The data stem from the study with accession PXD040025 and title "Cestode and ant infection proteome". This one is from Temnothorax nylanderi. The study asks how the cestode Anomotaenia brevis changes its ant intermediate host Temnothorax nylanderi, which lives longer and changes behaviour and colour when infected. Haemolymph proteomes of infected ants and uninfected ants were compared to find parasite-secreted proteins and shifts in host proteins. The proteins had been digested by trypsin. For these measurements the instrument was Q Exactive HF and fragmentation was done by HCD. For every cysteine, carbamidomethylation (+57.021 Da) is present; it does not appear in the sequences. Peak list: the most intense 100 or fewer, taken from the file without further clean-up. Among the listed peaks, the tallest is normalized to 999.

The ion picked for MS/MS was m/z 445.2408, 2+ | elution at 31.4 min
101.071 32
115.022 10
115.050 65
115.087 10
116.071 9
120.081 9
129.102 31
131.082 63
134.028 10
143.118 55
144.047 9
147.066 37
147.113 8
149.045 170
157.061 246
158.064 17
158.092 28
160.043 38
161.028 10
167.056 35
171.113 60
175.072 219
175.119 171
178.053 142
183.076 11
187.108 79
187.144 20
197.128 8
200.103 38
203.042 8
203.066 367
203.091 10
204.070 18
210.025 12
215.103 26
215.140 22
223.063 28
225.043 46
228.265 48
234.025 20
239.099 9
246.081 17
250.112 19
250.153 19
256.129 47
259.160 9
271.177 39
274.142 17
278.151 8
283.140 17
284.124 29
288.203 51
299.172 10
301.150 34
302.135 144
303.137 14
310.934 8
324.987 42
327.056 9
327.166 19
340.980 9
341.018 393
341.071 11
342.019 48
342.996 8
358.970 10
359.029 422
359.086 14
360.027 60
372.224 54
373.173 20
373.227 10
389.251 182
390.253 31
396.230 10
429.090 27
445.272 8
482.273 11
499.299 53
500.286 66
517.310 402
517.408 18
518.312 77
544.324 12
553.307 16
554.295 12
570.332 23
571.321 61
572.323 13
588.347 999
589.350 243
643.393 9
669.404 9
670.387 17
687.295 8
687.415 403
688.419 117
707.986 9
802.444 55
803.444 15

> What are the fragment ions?
101.071 is Imm-Q; 143.118 is internal VA-CO; 158.092 is y1-NH3; 171.113 is internal VA; 175.072 is a2; 175.119 is y1; 187.108 is internal DV-CO; 187.144 is internal TL-CO; 197.128 is internal TL-H2O; 200.103 is internal AQ; 203.066 is b2; 204.070 is b2 M+1; 215.103 is internal DV; 215.140 is internal TL; 250.153 is y4-H2O++; 259.160 is y4++; 271.177 is y2-NH3; 274.142 is a3; 283.140 is internal AQT-H2O; 284.124 is b3-H2O; 288.203 is y2; 299.172 is internal VAQ; 301.150 is internal AQT; 302.135 is b3; 303.137 is b3 M+1; 372.224 is y3-NH3; 373.173 is b4; 373.227 is y3-NH3 M+1; 389.251 is y3; 390.253 is y3 M+1; 499.299 is y4-H2O; 500.286 is y4-NH3; 517.310 is y4; 518.312 is y4 M+1; 570.332 is y5-H2O; 571.321 is y5-NH3; 572.323 is y5-NH3 M+1; 588.347 is y5; 589.350 is y5 M+1; 669.404 is y6-H2O; 670.387 is y6-NH3; 687.415 is y6; 688.419 is y6 M+1; 802.444 is y7; 803.444 is y7 M+1

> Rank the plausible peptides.
SDVAQTLR 0.99

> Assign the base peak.
The ion y5 accounts for m/z 588.347: the last 5 residues (AQTLR), charge 1+.

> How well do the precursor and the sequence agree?
Error +0.6 ppm vs. calculated m/z 445.2405.

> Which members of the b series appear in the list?
b2, b3 and b4.